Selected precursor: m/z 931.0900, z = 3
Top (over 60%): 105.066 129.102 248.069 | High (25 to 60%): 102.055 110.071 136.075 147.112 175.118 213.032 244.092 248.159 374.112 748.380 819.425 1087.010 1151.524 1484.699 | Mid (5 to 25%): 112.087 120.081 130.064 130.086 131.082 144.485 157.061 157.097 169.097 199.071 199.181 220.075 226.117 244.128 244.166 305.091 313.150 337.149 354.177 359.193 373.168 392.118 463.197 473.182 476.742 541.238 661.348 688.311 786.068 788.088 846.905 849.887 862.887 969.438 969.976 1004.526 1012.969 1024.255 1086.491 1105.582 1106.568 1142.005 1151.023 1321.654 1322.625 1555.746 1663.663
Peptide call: SC(cam)SGVEFSTSGHAYTDTGKASGNLETK (99%)
Modifications: carbamidomethylation on C2; Elemental formula: C115H179N33O46S; Share of listed intensity explained: 59%; Bonds covered: 16 of 26; Organism: Homo sapiens; Precursor neutral mass: 2790.248 Da
What each peak is:
immonium E 102.06
immonium H 110.07
immonium F 120.08
y1-H2O 129.10
y1-NH3 130.09
immonium Y 136.08
y1 147.11
int GV 157.10
a2 220.08
int SGV-H2O 226.12
int SGV 244.13
b2 248.07
y2 248.16
int C(cam)SG 305.09
y3-H2O 359.19
int SGVE 373.17
b4-H2O 374.11
b4 392.12
b5-H2O 473.18
y6 661.35
y7 748.38
y8 819.43
y16²⁺ 846.91
y10 1004.53
y20²⁺ 1012.97
y21²⁺ 1086.49
y11 1105.58
y22-H2O²⁺ 1142.01
y22²⁺ 1151.02
y13 1321.65
y14 1484.70
y15 1555.75

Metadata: In terms of species, the sample is from Homo sapiens. Conditions of this sample: material: peripheral blood mononuclear cells; treatment: inflammatory stimulation plus dexamethasone; extract: nuclear proteins; method: Q Exactive LC-MS/MS. Proteins were digested with trypsin. Precursors were fragmented using HCD.